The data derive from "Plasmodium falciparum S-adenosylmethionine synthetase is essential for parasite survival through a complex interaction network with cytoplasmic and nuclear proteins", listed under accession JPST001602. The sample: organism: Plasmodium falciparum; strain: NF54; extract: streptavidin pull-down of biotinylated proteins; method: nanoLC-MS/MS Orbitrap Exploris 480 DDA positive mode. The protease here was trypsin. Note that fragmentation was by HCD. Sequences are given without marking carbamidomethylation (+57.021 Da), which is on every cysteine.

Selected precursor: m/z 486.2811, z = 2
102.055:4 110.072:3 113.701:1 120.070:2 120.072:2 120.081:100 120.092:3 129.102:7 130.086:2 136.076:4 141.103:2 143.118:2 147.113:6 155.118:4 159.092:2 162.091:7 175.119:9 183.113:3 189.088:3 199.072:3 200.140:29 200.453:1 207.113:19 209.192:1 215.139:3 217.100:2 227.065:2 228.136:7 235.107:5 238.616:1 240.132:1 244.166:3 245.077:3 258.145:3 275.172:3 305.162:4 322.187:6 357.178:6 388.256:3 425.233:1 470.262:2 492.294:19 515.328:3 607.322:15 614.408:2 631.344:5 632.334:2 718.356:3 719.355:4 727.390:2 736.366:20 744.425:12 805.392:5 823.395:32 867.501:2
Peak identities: 147.113 y1 | 275.172 y2 | 388.256 y3 | 631.344 y5 | 744.425 y6 | 228.136 b2 | 470.262 b4 | 129.102 y1-18 | 130.086 y1-17 | 258.145 y2-17 | 200.140 a2 | 102.055 E immonium
Likeliest peptide: INIENIQK
Conf.: secure
Not ruled out: -
Formula: C42H74N12O14
Calculated mass: 970.5447 Da
Mass error: +3.0 ppm
Bonds covered: 6 of 7
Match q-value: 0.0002
Observed mass: 970.548 Da
Stretches of unproven order: I1-N2
Apparently also in the isolation window: FSEDGIFR, charge 2, m/z 485.74; its peaks: 175.119 y1 | 235.107 b2 | 322.187 y2 | 492.294 y4 | 607.322 y5 | 736.366 y6 | 823.395 y7